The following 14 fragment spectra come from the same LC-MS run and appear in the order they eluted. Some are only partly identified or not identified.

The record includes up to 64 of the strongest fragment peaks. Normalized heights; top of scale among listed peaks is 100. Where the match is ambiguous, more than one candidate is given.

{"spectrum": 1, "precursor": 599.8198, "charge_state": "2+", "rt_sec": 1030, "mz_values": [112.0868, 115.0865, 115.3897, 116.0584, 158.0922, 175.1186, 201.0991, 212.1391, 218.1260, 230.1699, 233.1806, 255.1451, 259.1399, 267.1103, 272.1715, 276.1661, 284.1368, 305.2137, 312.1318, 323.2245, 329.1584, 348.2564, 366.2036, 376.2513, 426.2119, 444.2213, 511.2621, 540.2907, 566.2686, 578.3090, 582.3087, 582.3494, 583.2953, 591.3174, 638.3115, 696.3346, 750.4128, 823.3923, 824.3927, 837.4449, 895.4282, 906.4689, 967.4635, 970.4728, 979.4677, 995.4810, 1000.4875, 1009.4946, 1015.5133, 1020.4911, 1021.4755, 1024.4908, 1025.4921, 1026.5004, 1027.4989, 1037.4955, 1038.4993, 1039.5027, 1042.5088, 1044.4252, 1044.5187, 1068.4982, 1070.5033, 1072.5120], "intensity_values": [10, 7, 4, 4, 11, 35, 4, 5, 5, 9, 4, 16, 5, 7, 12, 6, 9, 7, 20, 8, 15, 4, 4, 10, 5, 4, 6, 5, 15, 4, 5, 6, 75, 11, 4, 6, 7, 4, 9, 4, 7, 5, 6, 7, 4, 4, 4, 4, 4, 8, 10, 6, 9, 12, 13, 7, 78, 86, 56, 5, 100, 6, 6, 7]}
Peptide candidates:
1. [TMTpro]-AQGSTSSTR: strong
PTMs: a TMTpro tag on the N-terminus
Peak annotations:
- 175.12: y1
- 276.17: y2
- 638.31: y6
- 823.39: y8
- 376.25: b1
- 158.09: y1-17
- 259.14: y2-17
- 348.26: a1
- 112.09: Imm-R-17
- 305.21: tag ion

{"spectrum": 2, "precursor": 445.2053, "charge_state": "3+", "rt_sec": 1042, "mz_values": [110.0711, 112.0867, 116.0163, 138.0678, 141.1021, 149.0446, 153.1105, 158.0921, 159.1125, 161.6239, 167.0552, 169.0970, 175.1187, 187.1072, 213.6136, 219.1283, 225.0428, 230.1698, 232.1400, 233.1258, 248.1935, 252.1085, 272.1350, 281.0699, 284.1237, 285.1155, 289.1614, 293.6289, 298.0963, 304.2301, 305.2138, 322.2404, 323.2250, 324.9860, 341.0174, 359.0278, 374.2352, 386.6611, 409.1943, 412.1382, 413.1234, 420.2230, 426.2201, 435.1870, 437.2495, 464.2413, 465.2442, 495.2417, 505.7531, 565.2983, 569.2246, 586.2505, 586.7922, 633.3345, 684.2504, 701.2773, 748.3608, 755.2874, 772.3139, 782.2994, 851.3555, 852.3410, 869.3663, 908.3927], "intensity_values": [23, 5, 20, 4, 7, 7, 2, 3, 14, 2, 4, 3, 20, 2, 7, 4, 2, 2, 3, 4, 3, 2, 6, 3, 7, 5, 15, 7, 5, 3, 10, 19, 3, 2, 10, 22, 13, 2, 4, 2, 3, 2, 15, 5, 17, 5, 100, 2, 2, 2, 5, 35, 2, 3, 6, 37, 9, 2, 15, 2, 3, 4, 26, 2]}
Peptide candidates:
1. [TMTpro]-C[Carbamidomethyl]PADC[Carbamidomethyl]HNR: very strong
PTMs: a TMTpro tag on the N-terminus, carbamidomethylation on C1 and carbamidomethylation on C5
Peak annotations:
- 175.12: y1
- 289.16: y2
- 426.22: y3
- 213.61: y3^2
- 586.25: y4
- 293.63: y4^2
- 701.28: y5
- 772.31: y6
- 386.66: y6^2
- 869.37: y7
- 435.19: y7^2
- 465.24: b1
- 633.33: b3
- 748.36: b4
- 908.39: b5
- 158.09: y1-17
- 272.14: y2-17
- 409.19: y3-17
- 569.22: y4-17
- 285.12: y4-17^2
- 684.25: y5-17
- 755.29: y6-17
- 851.36: y7-18
- 852.34: y7-17
- 437.25: a1
- 141.10: PA-28 internal
- 169.10: PA internal
- 252.11: HN internal
- 284.12: PAD internal
- 298.10: C[Carbamidomethyl]H internal
- 412.14: C[Carbamidomethyl]HN internal
- 413.12: DC[Carbamidomethyl]H internal
- 110.07: Imm-H
- 112.09: Imm-R-17
- 305.21: tag ion

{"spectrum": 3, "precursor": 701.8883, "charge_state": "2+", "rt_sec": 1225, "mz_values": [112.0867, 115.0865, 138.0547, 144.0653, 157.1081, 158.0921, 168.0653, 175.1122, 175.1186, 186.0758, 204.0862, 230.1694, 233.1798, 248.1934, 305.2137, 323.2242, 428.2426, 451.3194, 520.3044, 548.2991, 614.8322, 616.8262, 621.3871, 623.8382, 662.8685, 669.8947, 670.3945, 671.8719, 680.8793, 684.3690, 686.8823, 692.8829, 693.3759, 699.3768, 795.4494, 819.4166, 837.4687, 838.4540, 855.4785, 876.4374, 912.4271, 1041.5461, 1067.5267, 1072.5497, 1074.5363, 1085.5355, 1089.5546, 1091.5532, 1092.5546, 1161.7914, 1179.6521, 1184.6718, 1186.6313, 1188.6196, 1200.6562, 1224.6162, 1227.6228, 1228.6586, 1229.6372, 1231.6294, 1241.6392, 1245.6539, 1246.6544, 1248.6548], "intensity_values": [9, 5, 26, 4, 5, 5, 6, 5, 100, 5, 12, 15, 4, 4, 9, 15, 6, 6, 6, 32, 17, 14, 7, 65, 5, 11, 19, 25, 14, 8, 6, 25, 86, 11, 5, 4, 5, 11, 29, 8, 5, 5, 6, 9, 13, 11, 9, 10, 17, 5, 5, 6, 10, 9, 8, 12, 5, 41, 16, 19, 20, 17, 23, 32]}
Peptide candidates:
1. [TMTpro]-GGEPSSGPVRR: moderate
Peak annotations:
- 175.12: y1
- 855.48: y8
- 428.24: y8^2
- 1041.55: y10
- 548.30: b3
- 819.42: b6
- 876.44: b7
- 1072.55: b9
- 1228.66: b10
- 614.83: b10^2
- 157.11: y1-18
- 158.09: y1-17
- 837.47: y8-18
- 838.45: y8-17
- 520.30: a3
- 1200.66: a10
- 692.88: precursor-18^2
- 693.38: precursor-17^2
- 112.09: Imm-R-17
- 305.21: tag ion

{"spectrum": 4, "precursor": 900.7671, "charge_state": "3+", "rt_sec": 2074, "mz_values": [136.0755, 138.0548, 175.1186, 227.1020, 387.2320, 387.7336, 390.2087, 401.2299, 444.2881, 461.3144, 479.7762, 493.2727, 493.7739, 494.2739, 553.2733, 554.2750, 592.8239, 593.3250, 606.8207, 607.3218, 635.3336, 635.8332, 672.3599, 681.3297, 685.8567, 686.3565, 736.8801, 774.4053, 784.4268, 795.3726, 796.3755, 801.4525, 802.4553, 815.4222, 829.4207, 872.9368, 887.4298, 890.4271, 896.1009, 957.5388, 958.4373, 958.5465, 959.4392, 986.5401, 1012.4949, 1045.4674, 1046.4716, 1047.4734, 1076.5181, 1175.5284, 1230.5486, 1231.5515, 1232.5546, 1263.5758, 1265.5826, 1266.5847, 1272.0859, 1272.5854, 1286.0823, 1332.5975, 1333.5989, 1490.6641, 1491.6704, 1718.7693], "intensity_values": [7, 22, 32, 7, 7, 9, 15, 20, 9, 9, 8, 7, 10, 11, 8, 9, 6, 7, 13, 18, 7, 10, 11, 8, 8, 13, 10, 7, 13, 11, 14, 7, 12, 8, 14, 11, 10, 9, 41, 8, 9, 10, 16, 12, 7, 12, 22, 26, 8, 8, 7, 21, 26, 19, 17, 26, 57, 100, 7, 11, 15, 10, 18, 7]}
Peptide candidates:
1. [TMTpro]-RPGGEPSPEGTTGQSYNQYSQR: very strong
PTMs: a TMTpro tag on the N-terminus
Peak annotations:
- 175.12: y1
- 390.21: y3
- 553.27: y4
- 681.33: y5
- 795.37: y6
- 958.44: y7
- 1045.47: y8
- 1230.55: y10
- 461.31: b1
- 801.45: b5
- 401.23: b5^2
- 493.27: b7^2
- 784.43: b5-17
- 136.08: Imm-Y

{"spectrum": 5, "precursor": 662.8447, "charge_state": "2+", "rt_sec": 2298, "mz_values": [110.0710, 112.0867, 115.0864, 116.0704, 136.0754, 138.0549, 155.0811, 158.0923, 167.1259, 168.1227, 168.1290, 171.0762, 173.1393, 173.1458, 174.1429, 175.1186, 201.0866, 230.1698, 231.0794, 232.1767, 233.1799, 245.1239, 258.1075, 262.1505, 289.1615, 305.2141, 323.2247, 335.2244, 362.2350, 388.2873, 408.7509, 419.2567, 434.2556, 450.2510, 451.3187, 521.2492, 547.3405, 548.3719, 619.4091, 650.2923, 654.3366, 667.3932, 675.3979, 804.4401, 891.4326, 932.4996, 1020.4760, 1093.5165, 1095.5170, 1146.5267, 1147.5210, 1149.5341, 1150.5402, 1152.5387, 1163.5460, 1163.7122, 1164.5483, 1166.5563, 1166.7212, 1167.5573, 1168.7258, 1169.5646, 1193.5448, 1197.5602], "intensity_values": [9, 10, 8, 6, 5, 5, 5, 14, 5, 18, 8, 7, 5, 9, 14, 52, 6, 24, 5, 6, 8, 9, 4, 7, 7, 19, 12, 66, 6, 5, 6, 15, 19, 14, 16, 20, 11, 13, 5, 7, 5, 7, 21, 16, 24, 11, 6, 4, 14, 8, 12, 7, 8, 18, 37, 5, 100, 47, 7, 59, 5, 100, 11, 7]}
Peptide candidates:
1. [TMTpro]-ELQEQMSR: very strong
PTMs: a TMTpro tag on the N-terminus
Peak annotations:
- 175.12: y1
- 262.15: y2
- 521.25: y4
- 650.29: y5
- 891.43: y7
- 434.26: b1
- 547.34: b2
- 675.40: b3
- 804.44: b4
- 932.50: b5
- 158.09: y1-17
- 245.12: y2-17
- 654.34: precursor-17^2
- 112.09: Imm-R-17
- 305.21: tag ion

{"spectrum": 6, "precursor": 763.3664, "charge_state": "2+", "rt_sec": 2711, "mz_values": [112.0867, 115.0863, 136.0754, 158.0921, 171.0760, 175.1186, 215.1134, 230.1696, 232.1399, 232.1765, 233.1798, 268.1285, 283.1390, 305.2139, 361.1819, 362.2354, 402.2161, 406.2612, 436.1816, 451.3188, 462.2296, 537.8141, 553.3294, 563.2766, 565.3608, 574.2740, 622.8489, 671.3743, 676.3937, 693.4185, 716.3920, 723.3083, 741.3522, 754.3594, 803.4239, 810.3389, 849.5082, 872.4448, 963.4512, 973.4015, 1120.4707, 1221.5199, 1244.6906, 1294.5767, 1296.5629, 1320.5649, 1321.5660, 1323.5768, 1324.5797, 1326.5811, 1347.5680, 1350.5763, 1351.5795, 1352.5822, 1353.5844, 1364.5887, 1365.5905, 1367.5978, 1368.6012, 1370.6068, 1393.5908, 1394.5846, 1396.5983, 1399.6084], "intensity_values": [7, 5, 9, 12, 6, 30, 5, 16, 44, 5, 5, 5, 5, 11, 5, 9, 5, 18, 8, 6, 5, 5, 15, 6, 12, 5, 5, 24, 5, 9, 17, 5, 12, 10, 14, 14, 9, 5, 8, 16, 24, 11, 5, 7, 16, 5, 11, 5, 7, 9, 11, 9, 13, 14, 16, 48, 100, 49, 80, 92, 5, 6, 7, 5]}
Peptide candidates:
1. [TMTpro]-TFYSC[Carbamidomethyl]TTEGR: very strong
PTMs: a TMTpro tag on the N-terminus and carbamidomethylation on C5
Peak annotations:
- 175.12: y1
- 232.14: y2
- 361.18: y3
- 462.23: y4
- 563.28: y5
- 723.31: y6
- 810.34: y7
- 973.40: y8
- 1120.47: y9
- 406.26: b1
- 553.33: b2
- 716.39: b3
- 803.42: b4
- 963.45: b5
- 158.09: y1-17
- 215.11: y2-17
- 754.36: precursor-18^2
- 112.09: Imm-R-17
- 136.08: Imm-Y
- 305.21: tag ion

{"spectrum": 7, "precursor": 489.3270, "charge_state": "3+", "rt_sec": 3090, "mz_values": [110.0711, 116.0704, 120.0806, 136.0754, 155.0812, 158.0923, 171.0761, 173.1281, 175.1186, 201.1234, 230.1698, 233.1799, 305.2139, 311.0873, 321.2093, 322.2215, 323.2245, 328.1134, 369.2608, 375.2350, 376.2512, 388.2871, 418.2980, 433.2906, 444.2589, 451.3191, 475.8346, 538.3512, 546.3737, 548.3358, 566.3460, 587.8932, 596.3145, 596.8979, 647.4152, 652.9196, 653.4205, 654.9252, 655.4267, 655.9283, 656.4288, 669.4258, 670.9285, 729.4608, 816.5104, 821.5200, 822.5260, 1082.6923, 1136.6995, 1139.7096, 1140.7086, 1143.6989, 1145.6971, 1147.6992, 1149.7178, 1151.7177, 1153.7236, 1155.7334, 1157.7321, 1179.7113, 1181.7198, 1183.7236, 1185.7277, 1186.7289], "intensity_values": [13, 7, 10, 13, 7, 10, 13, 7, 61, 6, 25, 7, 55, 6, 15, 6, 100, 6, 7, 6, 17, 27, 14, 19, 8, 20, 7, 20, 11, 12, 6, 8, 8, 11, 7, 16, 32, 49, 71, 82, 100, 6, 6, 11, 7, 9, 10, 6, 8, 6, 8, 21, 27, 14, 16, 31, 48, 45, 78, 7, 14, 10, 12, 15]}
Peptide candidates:
1. [TMTpro]-K[TMTpro]QLITVR: strong
PTMs: a TMTpro tag on the N-terminus and a TMTpro tag on K1
Peak annotations:
- 175.12: y1
- 375.24: y3
- 729.46: y6
- 369.26: b1^2
- 433.29: b2^2
- 546.37: b4^2
- 596.90: b5^2
- 158.09: y1-17
- 587.89: b5-18^2
- 305.21: tag ion

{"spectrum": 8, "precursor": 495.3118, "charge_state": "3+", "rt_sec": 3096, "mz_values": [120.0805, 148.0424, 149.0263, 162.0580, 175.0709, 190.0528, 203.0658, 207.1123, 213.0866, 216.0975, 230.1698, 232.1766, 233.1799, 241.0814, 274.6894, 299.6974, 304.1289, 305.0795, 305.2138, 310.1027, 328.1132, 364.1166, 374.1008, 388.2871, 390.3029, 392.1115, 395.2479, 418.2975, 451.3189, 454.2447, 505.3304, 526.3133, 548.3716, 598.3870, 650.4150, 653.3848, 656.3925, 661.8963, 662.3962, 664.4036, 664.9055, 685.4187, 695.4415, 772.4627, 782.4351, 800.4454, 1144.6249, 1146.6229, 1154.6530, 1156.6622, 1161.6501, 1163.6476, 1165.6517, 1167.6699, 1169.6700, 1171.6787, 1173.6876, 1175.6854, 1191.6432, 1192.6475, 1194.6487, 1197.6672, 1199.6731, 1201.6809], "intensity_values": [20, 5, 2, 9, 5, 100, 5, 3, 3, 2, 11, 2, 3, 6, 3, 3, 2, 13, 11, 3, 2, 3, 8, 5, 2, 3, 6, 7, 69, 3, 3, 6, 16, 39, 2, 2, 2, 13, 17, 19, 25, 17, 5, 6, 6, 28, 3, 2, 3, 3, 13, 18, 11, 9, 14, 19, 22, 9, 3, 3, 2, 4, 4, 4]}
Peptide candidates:
1. [TMTpro]-LSQRFPK[TMTpro]: very strong
PTMs: a TMTpro tag on the N-terminus and a TMTpro tag on K7
Peak annotations:
- 451.32: y1
- 548.37: y2
- 274.69: y2^2
- 695.44: y3
- 418.30: b1
- 505.33: b2
- 395.25: b4^2
- 772.46: b4-17
- 390.30: a1
- 120.08: Imm-F
- 305.21: tag ion

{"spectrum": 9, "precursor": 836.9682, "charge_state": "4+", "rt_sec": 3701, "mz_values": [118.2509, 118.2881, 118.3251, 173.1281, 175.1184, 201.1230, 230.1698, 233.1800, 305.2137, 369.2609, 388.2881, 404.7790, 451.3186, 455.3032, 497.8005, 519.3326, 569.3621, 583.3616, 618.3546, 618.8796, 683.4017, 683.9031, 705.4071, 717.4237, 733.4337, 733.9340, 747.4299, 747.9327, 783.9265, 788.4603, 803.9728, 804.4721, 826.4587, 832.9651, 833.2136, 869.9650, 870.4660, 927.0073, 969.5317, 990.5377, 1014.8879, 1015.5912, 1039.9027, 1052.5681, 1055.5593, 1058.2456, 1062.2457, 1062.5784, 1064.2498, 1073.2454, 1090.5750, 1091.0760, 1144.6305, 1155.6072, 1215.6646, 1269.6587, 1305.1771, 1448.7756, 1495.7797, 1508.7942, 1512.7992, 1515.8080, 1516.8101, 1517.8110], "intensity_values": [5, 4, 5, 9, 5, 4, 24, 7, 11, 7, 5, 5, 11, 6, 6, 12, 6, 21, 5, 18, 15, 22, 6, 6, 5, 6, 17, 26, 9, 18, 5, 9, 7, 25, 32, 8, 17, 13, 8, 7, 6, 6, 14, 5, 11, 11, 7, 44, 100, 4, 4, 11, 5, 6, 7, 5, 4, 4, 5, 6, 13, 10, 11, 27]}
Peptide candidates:
1. [TMTpro]-K[TMTpro]ATQQAEQLSNELATERSTAQK[TMTpro]: very strong
PTMs: a TMTpro tag on the N-terminus, a TMTpro tag on K1 and a TMTpro tag on K22
Peak annotations:
- 451.32: y1
- 497.80: y6^2
- 869.97: y13^2
- 990.54: y15^2
- 1090.58: y17^2
- 369.26: b1^2
- 404.78: b2^2
- 455.30: b3^2
- 519.33: b4^2
- 583.36: b5^2
- 618.88: b6^2
- 683.40: b7^2
- 747.43: b8^2
- 803.97: b9^2
- 1052.57: b14-17^2
- 305.21: tag ion
- 683.90: b7^2 isotope
- 747.93: b8^2 isotope
- 804.47: b9^2 isotope

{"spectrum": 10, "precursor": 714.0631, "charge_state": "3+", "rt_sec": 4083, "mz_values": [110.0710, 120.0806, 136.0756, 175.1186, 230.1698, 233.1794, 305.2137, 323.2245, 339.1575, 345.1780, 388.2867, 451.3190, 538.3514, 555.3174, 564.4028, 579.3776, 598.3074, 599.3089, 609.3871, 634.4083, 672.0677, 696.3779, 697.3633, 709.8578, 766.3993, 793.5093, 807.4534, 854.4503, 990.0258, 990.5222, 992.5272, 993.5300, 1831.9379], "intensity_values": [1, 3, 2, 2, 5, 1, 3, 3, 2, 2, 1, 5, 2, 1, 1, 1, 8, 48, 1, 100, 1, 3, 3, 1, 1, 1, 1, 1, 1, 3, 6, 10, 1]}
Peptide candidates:
1. [TMTpro]-QELEREEEALASK[TMTpro]: strong
PTMs: a TMTpro tag on the N-terminus and a TMTpro tag on K13
Peak annotations:
- 451.32: y1
- 538.35: y2
- 609.39: y3
- 793.51: y5
- 854.45: y12^2
- 709.86: b9^2
- 766.40: b10^2
- 305.21: tag ion

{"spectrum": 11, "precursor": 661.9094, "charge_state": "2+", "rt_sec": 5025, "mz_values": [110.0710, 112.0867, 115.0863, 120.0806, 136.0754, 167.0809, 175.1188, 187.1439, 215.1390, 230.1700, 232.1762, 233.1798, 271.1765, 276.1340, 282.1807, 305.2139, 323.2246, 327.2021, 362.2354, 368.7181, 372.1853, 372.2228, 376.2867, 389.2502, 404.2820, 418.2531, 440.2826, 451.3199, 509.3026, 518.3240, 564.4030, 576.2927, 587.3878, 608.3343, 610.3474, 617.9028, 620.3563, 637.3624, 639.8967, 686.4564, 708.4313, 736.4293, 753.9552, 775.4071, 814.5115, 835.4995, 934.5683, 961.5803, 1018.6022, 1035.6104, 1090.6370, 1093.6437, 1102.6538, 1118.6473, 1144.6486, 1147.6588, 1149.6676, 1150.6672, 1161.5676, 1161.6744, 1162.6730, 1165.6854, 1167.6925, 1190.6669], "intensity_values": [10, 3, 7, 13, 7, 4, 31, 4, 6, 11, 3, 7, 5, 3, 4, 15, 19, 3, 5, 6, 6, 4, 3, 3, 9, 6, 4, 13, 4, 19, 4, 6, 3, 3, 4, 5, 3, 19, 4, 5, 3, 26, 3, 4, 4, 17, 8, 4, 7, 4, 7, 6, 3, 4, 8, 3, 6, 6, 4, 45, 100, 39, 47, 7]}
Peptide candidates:
1. [TMTpro]-GFQVVVTLR: very strong
PTMs: a TMTpro tag on the N-terminus
Peak annotations:
- 175.12: y1
- 389.25: y3
- 587.39: y5
- 686.46: y6
- 814.51: y7
- 961.58: y8
- 362.24: b1
- 509.30: b2
- 637.36: b3
- 736.43: b4
- 835.50: b5
- 934.57: b6
- 1035.61: b7
- 271.18: y2-17
- 372.22: y3-17
- 708.43: a4
- 327.20: QVV internal
- 112.09: Imm-R-17
- 120.08: Imm-F
- 305.21: tag ion

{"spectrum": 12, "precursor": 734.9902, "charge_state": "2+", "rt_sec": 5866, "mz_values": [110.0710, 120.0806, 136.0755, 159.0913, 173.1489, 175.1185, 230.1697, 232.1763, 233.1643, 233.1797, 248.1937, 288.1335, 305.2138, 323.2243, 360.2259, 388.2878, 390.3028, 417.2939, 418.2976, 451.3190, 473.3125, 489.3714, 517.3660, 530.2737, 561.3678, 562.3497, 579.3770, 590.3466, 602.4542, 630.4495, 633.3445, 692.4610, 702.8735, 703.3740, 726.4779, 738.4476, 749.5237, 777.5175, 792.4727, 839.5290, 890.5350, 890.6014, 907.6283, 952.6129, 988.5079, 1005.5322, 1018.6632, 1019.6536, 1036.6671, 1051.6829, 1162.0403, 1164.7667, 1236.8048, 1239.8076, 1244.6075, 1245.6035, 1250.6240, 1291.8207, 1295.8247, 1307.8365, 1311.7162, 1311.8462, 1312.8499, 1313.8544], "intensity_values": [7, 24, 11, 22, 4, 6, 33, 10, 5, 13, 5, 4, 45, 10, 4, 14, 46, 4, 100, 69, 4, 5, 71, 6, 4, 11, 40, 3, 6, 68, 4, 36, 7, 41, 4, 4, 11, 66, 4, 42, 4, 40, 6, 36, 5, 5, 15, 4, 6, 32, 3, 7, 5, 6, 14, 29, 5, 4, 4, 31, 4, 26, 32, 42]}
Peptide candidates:
1. [TMTpro]-IVLFLQK[TMTpro]: very strong
PTMs: a TMTpro tag on the N-terminus and a TMTpro tag on K7
Peak annotations:
- 451.32: y1
- 579.38: y2
- 692.46: y3
- 839.53: y4
- 952.61: y5
- 1051.68: y6
- 418.30: b1
- 517.37: b2
- 630.45: b3
- 777.52: b4
- 890.60: b5
- 1018.66: b6
- 561.37: y2-18
- 562.35: y2-17
- 390.30: a1
- 489.37: a2
- 602.45: a3
- 749.52: a4
- 726.48: precursor-17^2
- 360.23: VLF internal
- 473.31: VLFL internal
- 120.08: Imm-F
- 305.21: tag ion

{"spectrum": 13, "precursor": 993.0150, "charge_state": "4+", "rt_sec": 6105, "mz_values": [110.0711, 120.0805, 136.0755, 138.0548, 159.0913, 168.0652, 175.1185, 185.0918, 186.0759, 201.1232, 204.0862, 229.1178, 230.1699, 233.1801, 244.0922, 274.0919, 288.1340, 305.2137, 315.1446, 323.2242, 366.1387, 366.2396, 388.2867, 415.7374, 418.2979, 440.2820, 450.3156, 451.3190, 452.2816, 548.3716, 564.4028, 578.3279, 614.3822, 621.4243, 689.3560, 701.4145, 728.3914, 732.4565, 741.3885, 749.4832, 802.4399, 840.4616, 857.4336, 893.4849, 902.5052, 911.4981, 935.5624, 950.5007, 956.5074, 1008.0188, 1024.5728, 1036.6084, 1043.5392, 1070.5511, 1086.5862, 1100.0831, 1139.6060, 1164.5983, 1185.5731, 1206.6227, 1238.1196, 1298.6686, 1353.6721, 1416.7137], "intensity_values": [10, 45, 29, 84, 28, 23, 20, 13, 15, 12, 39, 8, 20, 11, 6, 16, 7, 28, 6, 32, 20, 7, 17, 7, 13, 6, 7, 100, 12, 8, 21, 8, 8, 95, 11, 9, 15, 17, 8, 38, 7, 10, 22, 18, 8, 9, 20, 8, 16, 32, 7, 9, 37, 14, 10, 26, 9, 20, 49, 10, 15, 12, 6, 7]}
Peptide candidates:
1. [TMTpro]-FFEEVNDPAK[TMTpro]NDALEM[Oxidation]VEETTWQGLK[TMTpro]: very strong
PTMs: a TMTpro tag on the N-terminus, a TMTpro tag on K10, oxidation on M16 and a TMTpro tag on K26
Peak annotations:
- 451.32: y1
- 564.40: y2
- 621.42: y3
- 749.48: y4
- 935.56: y5
- 1036.61: y6
- 452.28: b1
- 728.39: b3
- 857.43: b4
- 956.51: b5
- 1070.55: b6
- 1185.57: b7
- 1353.67: b9
- 893.48: b10^2
- 950.50: b11^2
- 1008.02: b12^2
- 1043.54: b13^2
- 1100.08: b14^2
- 1164.60: b15^2
- 1238.12: b16^2
- 732.46: y4-17
- 201.12: EV-28 internal
- 229.12: EV internal
- 288.13: TW internal
- 315.14: WQ internal
- 120.08: Imm-F
- 159.09: Imm-W
- 305.21: tag ion

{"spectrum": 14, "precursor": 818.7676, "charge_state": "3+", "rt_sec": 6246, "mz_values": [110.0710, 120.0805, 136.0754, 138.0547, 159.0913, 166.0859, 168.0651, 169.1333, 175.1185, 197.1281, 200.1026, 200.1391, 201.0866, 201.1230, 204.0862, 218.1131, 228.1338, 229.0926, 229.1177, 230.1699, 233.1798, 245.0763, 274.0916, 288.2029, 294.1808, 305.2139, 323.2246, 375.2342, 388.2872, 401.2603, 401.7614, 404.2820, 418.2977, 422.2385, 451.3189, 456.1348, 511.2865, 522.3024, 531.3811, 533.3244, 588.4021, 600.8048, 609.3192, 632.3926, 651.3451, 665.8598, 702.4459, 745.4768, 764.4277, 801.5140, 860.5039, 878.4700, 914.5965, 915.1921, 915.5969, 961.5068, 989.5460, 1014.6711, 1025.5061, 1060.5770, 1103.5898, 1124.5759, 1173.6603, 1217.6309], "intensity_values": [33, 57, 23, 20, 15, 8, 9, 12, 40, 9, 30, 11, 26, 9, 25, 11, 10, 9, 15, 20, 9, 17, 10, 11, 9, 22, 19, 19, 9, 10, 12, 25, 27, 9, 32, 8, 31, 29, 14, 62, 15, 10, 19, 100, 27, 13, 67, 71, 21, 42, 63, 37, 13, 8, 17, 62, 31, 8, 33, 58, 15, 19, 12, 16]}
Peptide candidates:
1. [TMTpro]-VEVLDENNLVM[Oxidation]NLEFSIR: very strong
PTMs: a TMTpro tag on the N-terminus and oxidation on M11
Peak annotations:
- 175.12: y1
- 288.20: y2
- 375.23: y3
- 522.30: y4
- 651.35: y5
- 764.43: y6
- 878.47: y7
- 1025.51: y8
- 1124.58: y9
- 404.28: b1
- 533.32: b2
- 632.39: b3
- 745.48: b4
- 860.50: b5
- 989.55: b6
- 1103.59: b7
- 1217.63: b8
- 961.51: y8-64
- 1060.58: y9-64
- 1173.66: y10-64
- 200.14: NL-28 internal
- 201.12: SI internal
- 228.13: NL internal
- 229.09: NN internal
- 229.12: EV internal
- 245.08: DE internal
- 120.08: Imm-F
- 305.21: tag ion

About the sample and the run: Sample organism: Homo sapiens. The protein sample was treated with trypsin for digestion. Acquisition details: instrument Orbitrap Exploris 480, fragmentation HCD.